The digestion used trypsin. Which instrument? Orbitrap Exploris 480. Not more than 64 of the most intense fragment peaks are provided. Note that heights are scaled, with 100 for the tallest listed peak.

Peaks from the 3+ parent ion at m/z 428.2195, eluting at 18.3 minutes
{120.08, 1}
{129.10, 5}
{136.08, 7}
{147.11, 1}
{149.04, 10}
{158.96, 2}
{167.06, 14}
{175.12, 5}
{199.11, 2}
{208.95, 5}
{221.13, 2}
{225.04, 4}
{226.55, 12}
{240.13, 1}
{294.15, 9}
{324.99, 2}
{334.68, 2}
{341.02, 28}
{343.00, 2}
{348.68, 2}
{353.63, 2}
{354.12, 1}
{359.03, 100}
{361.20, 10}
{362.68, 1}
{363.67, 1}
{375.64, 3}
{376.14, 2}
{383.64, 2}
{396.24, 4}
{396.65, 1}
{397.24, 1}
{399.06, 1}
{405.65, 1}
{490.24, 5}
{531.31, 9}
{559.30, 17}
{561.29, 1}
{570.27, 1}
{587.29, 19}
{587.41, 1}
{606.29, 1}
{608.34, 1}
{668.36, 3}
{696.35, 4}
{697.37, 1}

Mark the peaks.
587.29: y4, 559.30: b5, 361.20: y2, 531.31: a5, 294.15: y4^2, 136.08: imm(Y), 175.12: y1, 490.24: y3, 696.35: b6, 396.24: b4, 668.36: a6, 348.68: b6^2, 362.68: y5^2, 570.27: y4-17, 240.13: int. PAA

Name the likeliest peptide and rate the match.
  RPAAYHPEWR, very high, 99%

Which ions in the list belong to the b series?
b4, b5 and b6.

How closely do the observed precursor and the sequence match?
With a calculated m/z of 428.2195, the error comes to 0.0 ppm.

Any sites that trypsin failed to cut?
Zero missed sites.

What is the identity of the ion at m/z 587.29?
You are looking at y4 at m/z 587.29, which corresponds to the last 4 residues (PEWR), charge 1+.